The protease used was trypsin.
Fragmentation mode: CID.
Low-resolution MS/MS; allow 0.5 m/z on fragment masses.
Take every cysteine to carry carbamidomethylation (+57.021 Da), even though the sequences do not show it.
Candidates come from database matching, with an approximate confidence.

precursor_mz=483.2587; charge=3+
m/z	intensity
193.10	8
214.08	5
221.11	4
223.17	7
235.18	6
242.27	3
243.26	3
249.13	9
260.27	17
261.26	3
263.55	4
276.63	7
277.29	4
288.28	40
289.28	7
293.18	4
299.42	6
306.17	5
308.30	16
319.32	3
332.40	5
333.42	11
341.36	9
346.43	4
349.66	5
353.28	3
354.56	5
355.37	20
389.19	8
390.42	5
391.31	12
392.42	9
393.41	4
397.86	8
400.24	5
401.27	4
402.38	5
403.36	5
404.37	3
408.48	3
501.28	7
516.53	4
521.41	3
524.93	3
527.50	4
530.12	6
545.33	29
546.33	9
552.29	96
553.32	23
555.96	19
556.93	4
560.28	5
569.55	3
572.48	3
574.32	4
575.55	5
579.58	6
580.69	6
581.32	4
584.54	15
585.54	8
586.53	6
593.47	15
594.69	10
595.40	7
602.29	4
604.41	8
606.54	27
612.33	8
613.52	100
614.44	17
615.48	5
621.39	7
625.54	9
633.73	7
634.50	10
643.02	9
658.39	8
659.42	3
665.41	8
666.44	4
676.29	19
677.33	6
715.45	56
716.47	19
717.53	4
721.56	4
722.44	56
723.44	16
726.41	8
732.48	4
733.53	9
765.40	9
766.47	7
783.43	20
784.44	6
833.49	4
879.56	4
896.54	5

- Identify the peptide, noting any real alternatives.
  YVHTPQGIYELK
Estimated probability: 99%

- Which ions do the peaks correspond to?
  260.27 -> y2 | 333.42 -> y5(2+) | 389.19 -> y3 | 400.24 -> b3 | 501.28 -> b4 | 552.29 -> y4 | 553.32 -> y4 M+1 | 584.54 -> y10-H2O(2+) | 593.47 -> y10(2+) | 665.41 -> y5 | 666.44 -> y5 M+1 | 722.44 -> y6 | 723.44 -> y6 M+1 | 726.41 -> b6 | 765.40 -> b7-H2O | 783.43 -> b7 | 784.44 -> b7 M+1 | 896.54 -> b8

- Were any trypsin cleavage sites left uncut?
  No.

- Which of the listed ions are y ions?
  y2, y3, y4, y5, y6 and y10.

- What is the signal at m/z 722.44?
  mz=722.44; ion=y6; description=the last 6 residues (GIYELK), charge 1+

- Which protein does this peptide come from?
  RNA polymerase sigma-54 factor (AZI86_10355, A0A150WT52, Bdellovibrio bacteriovorus), residues 392 to 403 (not unique: other genes encoding it, 2).